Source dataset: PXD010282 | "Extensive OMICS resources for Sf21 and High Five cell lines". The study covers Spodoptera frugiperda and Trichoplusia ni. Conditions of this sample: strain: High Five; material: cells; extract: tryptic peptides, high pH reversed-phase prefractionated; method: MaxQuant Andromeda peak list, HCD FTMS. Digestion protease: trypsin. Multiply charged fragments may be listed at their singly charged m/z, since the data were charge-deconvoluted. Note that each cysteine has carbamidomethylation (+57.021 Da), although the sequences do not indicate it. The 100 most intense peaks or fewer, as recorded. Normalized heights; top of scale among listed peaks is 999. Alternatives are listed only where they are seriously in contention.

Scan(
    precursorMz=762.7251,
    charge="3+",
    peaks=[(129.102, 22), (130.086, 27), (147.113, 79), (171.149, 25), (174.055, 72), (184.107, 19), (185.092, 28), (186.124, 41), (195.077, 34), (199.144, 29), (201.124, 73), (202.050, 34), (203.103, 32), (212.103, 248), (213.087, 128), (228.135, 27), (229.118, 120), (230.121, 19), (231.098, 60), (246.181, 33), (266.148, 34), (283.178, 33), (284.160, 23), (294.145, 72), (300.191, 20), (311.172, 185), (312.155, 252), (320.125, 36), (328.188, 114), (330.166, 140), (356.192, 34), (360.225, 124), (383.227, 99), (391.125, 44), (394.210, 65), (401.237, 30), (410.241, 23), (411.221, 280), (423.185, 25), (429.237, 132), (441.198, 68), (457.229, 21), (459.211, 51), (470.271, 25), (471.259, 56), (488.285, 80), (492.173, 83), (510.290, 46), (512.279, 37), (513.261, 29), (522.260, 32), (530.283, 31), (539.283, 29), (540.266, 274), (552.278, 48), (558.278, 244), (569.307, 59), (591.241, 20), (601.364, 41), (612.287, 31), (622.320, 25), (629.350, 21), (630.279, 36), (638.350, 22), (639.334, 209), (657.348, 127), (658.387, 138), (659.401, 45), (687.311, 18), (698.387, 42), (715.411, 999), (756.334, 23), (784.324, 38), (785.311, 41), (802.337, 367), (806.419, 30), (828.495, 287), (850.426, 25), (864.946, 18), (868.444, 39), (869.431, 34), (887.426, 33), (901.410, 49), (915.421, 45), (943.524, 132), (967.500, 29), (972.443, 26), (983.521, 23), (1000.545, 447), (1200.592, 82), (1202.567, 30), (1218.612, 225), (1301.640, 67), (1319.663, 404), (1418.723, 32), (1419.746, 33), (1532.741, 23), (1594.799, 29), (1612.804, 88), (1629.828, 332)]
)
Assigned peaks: 715.411 -> y7 | 1000.545 -> y10 | 1319.663 -> y12 | 1629.828 -> y15 | 828.495 -> y8 | 411.221 -> b4-H2O | 540.266 -> b5-H2O | 312.155 -> b3-H2O | 212.103 -> internal-PN | 558.278 -> b5 | 1218.612 -> y11 | 639.334 -> b6-H2O | 311.172 -> internal-VPN | 330.166 -> b3 | 658.387 -> y6 | 429.237 -> b4 | 943.524 -> y9 | 213.087 -> b2-H2O | 657.348 -> b6 | 360.225 -> y3 | 229.118 -> internal-VE | 328.188 -> internal-VVE | 1612.804 -> y15-NH3 | 492.173 -> internal-TW[+31.9898]GD | 1200.592 -> y11-H2O | 488.285 -> y4 | 147.113 -> y1 | 201.124 -> internal-TV | 1301.640 -> y12-H2O | 231.098 -> b2 | 471.259 -> y4-NH3 | 391.125 -> internal-W[+31.9898]GD | 698.387 -> y7-NH3 | 601.364 -> y5 | 868.444 -> b8 | 320.125 -> internal-TW[+31.9898] | 356.192 -> internal-LQN | 246.181 -> y2 | 203.103 -> a2 | 1418.723 -> y13 | 530.283 -> a5 | 401.237 -> a4 | 806.419 -> y15-H2O++ | 967.500 -> b9 | 199.144 -> internal-VV | 228.135 -> internal-IGG | 130.086 -> y1-NH3 | 171.149 -> internal-VV-CO | 850.426 -> b8-H2O | 470.271 -> y4-H2O | 983.521 -> y10-NH3 | 410.241 -> internal-VPNV | 129.102 -> y1-H2O | 629.350 -> a6 | 300.191 -> internal-TVV | 184.107 -> internal-PN-CO | 230.121 -> internal-VE isotope | 864.946 -> y16++ | 687.311 -> internal-PNVTW[+31.9898]G
First choice: ETVVEVPNVTW[+31.9898]GDIGGLQNVK
P(correct): 90%
Mods: dioxidation on W11
Calculated mass: 2285.1539 Da
Intensity explained: 78%
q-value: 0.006
Residues the ladder does not order: E1-T2, P7-N8